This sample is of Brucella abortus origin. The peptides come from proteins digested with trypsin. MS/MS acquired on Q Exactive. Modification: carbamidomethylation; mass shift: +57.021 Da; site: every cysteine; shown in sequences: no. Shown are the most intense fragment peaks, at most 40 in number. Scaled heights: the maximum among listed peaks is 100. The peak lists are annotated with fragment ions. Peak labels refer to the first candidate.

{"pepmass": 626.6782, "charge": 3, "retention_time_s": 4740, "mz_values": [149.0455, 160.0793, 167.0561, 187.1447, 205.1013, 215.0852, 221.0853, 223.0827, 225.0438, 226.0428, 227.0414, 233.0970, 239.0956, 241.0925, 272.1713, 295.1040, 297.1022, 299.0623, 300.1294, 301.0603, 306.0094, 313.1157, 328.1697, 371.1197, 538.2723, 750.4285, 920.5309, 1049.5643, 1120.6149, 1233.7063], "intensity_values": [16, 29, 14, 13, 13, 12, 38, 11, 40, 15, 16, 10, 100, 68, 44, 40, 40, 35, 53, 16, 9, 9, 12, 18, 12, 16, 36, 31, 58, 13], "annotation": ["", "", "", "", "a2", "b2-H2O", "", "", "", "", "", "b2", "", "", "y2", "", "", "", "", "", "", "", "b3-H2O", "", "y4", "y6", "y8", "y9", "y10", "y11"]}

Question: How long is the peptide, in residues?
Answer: Number of residues: 17.

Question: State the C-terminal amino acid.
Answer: Arginine (R).

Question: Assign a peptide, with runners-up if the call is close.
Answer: MTIADIIAEGLLVHEPR
Confidence: 99%

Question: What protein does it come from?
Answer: ABC transporter, ATP-binding protein (BruAb1_0006, Q57G05), residues 388 to 404.